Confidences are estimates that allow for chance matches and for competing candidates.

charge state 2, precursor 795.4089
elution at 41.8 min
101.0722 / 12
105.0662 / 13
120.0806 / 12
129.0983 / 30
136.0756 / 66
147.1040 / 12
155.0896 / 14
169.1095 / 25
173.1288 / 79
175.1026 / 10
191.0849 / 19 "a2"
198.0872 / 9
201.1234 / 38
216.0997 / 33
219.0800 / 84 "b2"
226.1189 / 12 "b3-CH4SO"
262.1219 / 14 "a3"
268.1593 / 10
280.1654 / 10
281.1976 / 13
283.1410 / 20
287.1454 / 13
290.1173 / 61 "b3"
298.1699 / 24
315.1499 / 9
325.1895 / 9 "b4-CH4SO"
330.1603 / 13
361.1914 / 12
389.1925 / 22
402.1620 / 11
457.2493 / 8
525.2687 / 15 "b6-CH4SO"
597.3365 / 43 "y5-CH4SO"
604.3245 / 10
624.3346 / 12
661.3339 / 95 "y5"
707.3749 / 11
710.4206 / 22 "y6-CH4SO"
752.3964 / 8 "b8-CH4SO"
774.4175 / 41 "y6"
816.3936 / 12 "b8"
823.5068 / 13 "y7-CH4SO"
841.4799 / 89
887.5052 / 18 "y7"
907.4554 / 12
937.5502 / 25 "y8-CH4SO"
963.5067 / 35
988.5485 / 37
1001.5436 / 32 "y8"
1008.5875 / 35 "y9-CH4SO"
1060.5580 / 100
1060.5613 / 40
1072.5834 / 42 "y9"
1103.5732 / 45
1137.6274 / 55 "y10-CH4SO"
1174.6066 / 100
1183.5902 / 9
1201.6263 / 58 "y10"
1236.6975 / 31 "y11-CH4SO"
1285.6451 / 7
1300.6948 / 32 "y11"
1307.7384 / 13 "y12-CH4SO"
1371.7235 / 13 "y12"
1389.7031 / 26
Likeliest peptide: M(ox)AAVEANLLPEM(ox)LR
How sure: 0.99
Other contenders: none in contention
Modifications: oxidation on M1 and oxidation on M12
Chemical formula: C67H116N18O22S2
Calculated mass: 1588.7953 Da
Share of listed intensity explained: 43%
Bonds covered: 8 of 13
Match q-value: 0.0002
Measured neutral mass: 1588.803 Da
Residues the ladder does not order: M1-A2, P10-R14

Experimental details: The sample was digested using trypsin.